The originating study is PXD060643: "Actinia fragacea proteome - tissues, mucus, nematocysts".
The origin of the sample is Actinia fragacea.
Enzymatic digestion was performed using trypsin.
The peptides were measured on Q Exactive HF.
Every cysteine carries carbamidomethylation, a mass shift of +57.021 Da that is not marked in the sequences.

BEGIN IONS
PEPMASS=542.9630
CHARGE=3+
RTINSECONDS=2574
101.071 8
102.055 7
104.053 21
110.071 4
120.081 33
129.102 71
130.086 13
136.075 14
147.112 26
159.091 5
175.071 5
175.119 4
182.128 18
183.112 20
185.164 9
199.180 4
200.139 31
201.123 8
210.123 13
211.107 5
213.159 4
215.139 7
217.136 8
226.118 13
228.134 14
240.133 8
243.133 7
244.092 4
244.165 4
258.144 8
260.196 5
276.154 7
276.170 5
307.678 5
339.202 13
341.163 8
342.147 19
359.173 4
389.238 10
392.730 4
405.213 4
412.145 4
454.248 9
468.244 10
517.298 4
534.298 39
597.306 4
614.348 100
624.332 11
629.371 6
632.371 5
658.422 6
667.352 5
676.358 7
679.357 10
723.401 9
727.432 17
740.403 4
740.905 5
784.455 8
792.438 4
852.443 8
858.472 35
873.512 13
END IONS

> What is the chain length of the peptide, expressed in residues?
The peptide has 13 residues.

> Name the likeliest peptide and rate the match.
FKEIEKEVSNYLK
Assignment confidence: confident

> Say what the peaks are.
mz,ion
147.11,y1
260.20,y2
624.33,y5
723.40,y6
852.44,y7
676.36,y11^2
740.40,y12^2
276.17,b2
405.21,b3
129.10,y1-H2O
130.09,y1-NH3
667.35,y11-H2O^2
102.06,imm E
120.08,imm F
136.08,imm Y
740.91,y12^2 iso1

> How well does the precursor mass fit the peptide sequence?
Error in ppm: +0.4 (calculated m/z 542.9628).